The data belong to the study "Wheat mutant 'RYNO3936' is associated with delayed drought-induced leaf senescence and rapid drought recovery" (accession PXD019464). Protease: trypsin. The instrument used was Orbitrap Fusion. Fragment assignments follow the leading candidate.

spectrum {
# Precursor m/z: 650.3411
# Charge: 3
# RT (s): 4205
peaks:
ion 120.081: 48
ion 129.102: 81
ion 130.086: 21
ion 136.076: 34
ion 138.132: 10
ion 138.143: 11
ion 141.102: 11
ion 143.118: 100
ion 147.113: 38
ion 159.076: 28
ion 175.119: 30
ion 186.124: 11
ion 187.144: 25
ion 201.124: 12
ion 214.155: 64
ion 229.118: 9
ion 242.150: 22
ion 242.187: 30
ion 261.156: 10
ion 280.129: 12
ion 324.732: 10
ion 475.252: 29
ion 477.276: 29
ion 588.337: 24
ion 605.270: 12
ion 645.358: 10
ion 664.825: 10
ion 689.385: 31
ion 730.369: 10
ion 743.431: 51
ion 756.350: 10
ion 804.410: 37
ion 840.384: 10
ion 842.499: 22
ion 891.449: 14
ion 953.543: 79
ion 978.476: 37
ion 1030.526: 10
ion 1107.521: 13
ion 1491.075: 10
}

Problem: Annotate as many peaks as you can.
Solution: 129.102 y1-H2O, 743.431 b7, 147.113 y1, 978.476 y9, 804.410 y7, 689.385 y6, 475.252 y4, 588.337 y5, 242.150 b5-H2O++, 842.499 b8, 130.086 y1-NH3, 891.449 y8, 1107.521 y10, 201.124 internal-EV-CO, 186.124 b2, 229.118 internal-EV

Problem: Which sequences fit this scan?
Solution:
1. GKTITLEVESSDTIDNVK	confident